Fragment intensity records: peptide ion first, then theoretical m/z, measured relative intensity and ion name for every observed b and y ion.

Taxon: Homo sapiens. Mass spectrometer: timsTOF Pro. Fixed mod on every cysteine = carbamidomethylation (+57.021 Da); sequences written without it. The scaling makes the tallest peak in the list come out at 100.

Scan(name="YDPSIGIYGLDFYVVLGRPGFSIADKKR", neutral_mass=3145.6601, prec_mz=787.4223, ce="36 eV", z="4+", mass_to_charge=[1286.208,1201.155,1194.568,1119.623,1063.552,1034.571,977.057,903.523,821.991,772.457,746.372,722.923,666.381,617.373,576.266,431.309], relInt=[66,45,26,27,42,50,62,34,70,100,46,46,61,64,29,38], assignment=["y23 2+","y21 2+","b11","y20 2+","b19 2+","y18 2+","y17 2+","y16 2+","y15 2+","y14 2+","b7","y13 2+","y12 2+","y5","b5","y3"])

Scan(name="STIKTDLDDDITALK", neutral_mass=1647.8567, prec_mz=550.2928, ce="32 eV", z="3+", mass_to_charge=[1219.605,1003.531,989.479,890.447,775.420,674.354,660.393,646.341,545.366,495.243,260.197], relInt=[36,60,58,39,83,100,88,60,74,20,91], assignment=["y11","y9","b9","y8","y7","y12 2+","y6","b6","y5","b9 2+","y2"])

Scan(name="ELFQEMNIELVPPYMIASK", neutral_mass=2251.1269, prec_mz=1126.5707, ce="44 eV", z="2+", mass_to_charge=[1605.838,1474.797,1443.719,1360.755,1346.666,1247.670,1247.598,1134.514,1118.628,1005.544,1005.471,906.475,892.387,809.423,778.344,712.370,647.304,549.307,518.261,418.266,390.202,305.182,243.134,234.145], relInt=[1,2,2,1,12,8,5,4,5,12,10,100,3,5,5,4,10,3,7,5,6,7,6,4], assignment=["y14","y13","b12","y12","b11","y11","b10","b9","y10","y9","b8","y8","b7","y7","b6","y6","b5","y5","b4","y4","b3","y3","b2","y2"])

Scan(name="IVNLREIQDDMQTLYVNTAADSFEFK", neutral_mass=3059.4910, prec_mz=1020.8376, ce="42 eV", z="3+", mass_to_charge=[1228.584,1129.516,1015.473,966.498,916.964,914.425,867.423,843.388,835.433,778.891,772.351,728.367,696.328,596.388,423.224], relInt=[67,58,49,68,58,52,89,19,61,60,62,69,98,59,100], assignment=["y11","y10","y9","b16 2+","b15 2+","y8","y15 2+","y7","b14 2+","b13 2+","y6","b12 2+","y12 2+","b5","y3"])

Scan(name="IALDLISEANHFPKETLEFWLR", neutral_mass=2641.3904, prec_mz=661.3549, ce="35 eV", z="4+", mass_to_charge=[1318.715,1173.100,1115.586,1093.568,1059.044,1002.502,964.525,958.986,894.465,863.477,858.946,801.925,750.393,733.396,659.861,621.351,547.287,413.239], relInt=[90,68,26,33,44,76,85,51,34,9,100,64,72,67,56,59,32,88], assignment=["y10","y19 2+","y18 2+","y8","y17 2+","y16 2+","y7","y15 2+","y14 2+","y6","y13 2+","y12 2+","y5","y11 2+","y10 2+","y4","y8 2+","b4"])

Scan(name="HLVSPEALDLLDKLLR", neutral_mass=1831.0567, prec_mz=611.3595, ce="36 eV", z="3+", mass_to_charge=[1303.689,1298.768,1098.688,985.604,962.494,870.577,757.493,741.930,734.383,716.396,698.414,663.346,644.409,529.382,401.287,251.150], relInt=[53,20,42,44,54,39,53,59,82,76,100,60,53,88,18,100], assignment=["b12","y11","y9","y8","b9","y7","y6","y13 2+","b7","b13 2+","y12 2+","b6","y5","y4","y3","b2"])

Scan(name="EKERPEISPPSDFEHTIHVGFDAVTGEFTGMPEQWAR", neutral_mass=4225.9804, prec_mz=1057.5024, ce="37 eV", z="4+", mass_to_charge=[1310.127,1222.567,1075.499,996.987,974.451,917.430,786.389,676.309,611.787,560.294,432.235,246.156], relInt=[27,43,73,7,100,39,53,60,62,61,29,56], assignment=["b23 2+","y10","y9","b17 2+","y8","y7","y6","y11 2+","y10 2+","y4","y3","y2"])